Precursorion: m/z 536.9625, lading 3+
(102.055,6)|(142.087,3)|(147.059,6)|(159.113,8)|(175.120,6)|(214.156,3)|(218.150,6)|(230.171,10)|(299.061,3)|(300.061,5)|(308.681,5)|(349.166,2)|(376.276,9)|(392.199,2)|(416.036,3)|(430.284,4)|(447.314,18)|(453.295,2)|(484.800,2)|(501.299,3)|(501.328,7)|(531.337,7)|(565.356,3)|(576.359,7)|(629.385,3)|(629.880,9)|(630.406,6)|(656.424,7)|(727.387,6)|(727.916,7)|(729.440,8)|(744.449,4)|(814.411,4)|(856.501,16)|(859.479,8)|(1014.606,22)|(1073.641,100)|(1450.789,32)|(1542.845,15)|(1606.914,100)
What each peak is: 376.276 y1 +K[TMT6plex]; 447.314 y2 +A; 576.359 y3 +E; 430.284 b2 +[TMT6plex]-TV; 531.337 b3 +T; 630.406 b4 +V; 744.449 b5 +N; 859.479 b6 +D; 102.055 Imm-E; 230.171 intact tag
Peptide: [TMT6plex]-TVTVNDC[Propionamide]EAK[TMT6plex], 0.90
Chemical formula: C62[13C]8H119N15[15N]2O23S
Calculated monoisotopic mass: 1607.8595 Da
Precursor mass error: +3.9 ppm
Share of listed intensity explained: 17%
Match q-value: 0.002
Protein: Sodium- and chloride-dependent GABA transporter 3 (Slc6a11, P31650)
Residues: 601-610
Organism: Mus musculus
Precursor neutral mass: 1607.866 Da
Residues whose order the peaks leave open: T1-V2

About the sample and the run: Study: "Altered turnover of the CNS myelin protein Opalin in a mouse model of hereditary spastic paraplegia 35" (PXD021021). The sample is from Mus musculus. The sample: material: brain myelin; mixed conditions: wild type and FA2H knockout at 6, 13 and 17 months. The peptides come from proteins digested with trypsin. The experiment used LTQ Orbitrap Velos as its mass spectrometer. Processing: isotope clusters collapsed and converted to charge 1; other peaks left as measured.